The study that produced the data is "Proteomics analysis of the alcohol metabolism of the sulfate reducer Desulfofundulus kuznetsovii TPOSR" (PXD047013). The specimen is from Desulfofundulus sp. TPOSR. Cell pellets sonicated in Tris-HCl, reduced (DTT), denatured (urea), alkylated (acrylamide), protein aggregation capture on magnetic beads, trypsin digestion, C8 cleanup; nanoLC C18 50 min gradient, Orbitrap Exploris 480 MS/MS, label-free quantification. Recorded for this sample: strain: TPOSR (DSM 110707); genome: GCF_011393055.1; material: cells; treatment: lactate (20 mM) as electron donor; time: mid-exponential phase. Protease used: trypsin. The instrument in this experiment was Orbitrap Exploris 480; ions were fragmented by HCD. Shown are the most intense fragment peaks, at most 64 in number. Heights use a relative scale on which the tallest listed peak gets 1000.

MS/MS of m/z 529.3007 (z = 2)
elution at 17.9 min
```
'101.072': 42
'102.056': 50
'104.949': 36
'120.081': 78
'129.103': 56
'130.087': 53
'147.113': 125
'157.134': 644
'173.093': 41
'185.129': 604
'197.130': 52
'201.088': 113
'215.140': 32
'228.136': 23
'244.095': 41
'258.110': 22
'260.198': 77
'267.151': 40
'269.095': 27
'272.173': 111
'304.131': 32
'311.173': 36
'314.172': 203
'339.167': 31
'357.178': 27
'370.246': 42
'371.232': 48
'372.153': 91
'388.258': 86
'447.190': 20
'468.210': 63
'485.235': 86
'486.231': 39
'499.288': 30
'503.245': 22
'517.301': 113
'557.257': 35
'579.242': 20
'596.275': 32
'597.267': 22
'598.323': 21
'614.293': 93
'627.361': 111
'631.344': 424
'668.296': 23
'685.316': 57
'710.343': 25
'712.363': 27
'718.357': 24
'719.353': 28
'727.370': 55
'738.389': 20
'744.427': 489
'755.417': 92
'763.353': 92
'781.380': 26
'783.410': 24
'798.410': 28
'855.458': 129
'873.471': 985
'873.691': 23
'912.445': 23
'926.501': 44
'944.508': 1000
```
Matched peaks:
147.113	y1 +K
260.198	y2 +I
388.258	y3 +Q
517.301	y4 +E
631.344	y5 +N
744.427	y6 +L
873.471	y7 +E
944.508	y8 +A
185.129	b2 +IA
314.172	b3 +E
129.103	y1-H2O
130.087	y1-NH3
370.246	y3-H2O
371.232	y3-NH3
499.288	y4-H2O
855.458	y7-H2O
926.501	y8-H2O
781.380	b7-NH3
157.134	a2
173.093	int(AE-CO)
201.088	int(AE)
228.136	int(LN)
244.095	int(NE)
258.110	int(EQ)
339.167	int(ELN-H2O)
357.178	int(ELN)
372.153	int(NEQ)
485.235	int(LNEQ)
101.072	immonium Q
102.056	immonium E
First choice: IAELNEQIK
P(correct): 0.99
Error: +5.0 ppm | Intensity explained: 80% | Backbone bonds with an ion: 8 of 8 | Protein: TIGR00255 family protein (SAMN02745219_00478, A0A1M6BQM2) | Position in protein: 166-174 | Precursor neutral mass: 1056.587 Da